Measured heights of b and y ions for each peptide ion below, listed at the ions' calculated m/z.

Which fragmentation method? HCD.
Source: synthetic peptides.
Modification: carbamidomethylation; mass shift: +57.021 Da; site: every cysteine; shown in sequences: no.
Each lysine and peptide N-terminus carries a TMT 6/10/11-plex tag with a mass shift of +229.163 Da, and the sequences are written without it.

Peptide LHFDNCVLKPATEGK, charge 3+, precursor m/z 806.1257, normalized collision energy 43
1228.635; I=16 "b8"
1115.551; I=10 "b7"
1016.482; I=15 "b6"
856.451; I=17 "b5"
831.477; I=100 "y6"
793.450; I=7 "b9++"
742.409; I=33 "b4"
734.425; I=17 "y5"
663.387; I=25 "y4"
627.382; I=10 "b3"
594.871; I=12 "y7++"
562.340; I=16 "y3"
480.313; I=42 "b2"
433.297; I=55 "y2"
428.729; I=9 "b5++"
376.276; I=29 "y1"
371.708; I=9 "b4++"
343.254; I=79 "b1"

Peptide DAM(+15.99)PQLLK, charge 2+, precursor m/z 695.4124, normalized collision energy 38
1045.628; I=2 "y7"
1014.549; I=3 "b7"
901.465; I=7 "b6"
827.555; I=98 "y5"
788.381; I=7 "b5"
730.502; I=9 "y4"
602.444; I=32 "y3"
563.270; I=37 "b3"
489.360; I=57 "y2"
416.234; I=96 "b2"
414.281; I=6 "y5++"
376.276; I=100 "y1"
345.197; I=82 "b1"

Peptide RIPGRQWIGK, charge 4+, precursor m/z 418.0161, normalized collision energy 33
732.461; I=3 "y4"
647.391; I=2 "b9++"
642.393; I=5 "y9++"
585.851; I=21 "y8++"
562.338; I=2 "b7++"
546.381; I=10 "y3"
537.325; I=2 "y7++"
469.298; I=4 "b6++"
433.297; I=100 "y2"
431.930; I=3 "b9+++"
412.922; I=4 "b8+++"
405.269; I=9 "b5++"
386.271; I=3 "b1"
376.276; I=22 "y1"
375.228; I=7 "b7+++"
313.201; I=5 "b6+++"
270.515; I=3 "b5+++"
250.181; I=2 "b2++"
217.152; I=2 "y2++"
193.639; I=15 "b1++"

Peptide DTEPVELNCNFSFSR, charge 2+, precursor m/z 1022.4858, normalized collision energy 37
1869.853; I=6 "b14"
1699.774; I=30 "y14"
1635.752; I=2 "b12"
1598.727; I=12 "y13"
1548.720; I=2 "b11"
1469.684; I=100 "y12"
1401.652; I=6 "b10"
1372.631; I=11 "y11"
1287.609; I=4 "b9"
1273.563; I=19 "y10"
1144.520; I=35 "y9"
1127.578; I=12 "b8"
1031.436; I=17 "y8"
917.393; I=11 "y7"
900.451; I=48 "b6"
771.409; I=27 "b5"
757.363; I=8 "y6"
672.340; I=15 "b4"
643.320; I=9 "y5"
575.287; I=83 "b3"
496.251; I=9 "y4"
446.245; I=28 "b2"
409.219; I=4 "y3"
345.197; I=43 "b1"
262.151; I=4 "y2"
175.119; I=15 "y1"